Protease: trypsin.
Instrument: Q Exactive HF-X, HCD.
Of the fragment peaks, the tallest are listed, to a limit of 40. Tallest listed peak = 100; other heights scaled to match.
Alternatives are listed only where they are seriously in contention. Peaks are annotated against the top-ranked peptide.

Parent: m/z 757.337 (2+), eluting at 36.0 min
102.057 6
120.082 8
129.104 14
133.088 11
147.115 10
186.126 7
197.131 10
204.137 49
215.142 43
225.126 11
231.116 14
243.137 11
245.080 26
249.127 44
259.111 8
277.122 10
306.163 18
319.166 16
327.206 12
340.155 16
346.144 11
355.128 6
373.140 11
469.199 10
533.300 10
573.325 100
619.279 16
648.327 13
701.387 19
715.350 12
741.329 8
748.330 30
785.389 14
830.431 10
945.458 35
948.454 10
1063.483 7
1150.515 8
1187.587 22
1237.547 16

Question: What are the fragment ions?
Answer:
  147.115 y1 +K
  204.137 y2 +G
  319.166 y3 +D
  533.300 y5 +TL
  648.327 y6 +D
  785.389 y7 +H
  948.454 y8 +Y
  1063.483 y9 +D
  1150.515 y10 +S
  1237.547 y11 +S
  619.279 y11++
  277.122 b2 +EF
  129.104 y1-H2O
  186.126 y2-H2O
  259.111 b2-H2O
  346.144 b3-H2O
  102.057 a1
  249.127 a2
  748.330 p-H2O++
  197.131 int TL-H2O
  215.142 int TL
  120.082 imm. F

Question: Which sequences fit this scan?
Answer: EFSSDYHDTLDGK
Posterior probability: 99%

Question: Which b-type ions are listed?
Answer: b2.

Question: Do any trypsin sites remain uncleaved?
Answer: There are none.

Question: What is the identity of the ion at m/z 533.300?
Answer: m/z 533.300 is assigned as y5, that is, the last 5 residues (TLDGK), charge 1+.

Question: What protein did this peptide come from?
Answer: Thiol reductant ABC exporter subunit CydD (cydD, A0AAW9JNL5, Carnobacterium maltaromaticum), residues 289 to 301.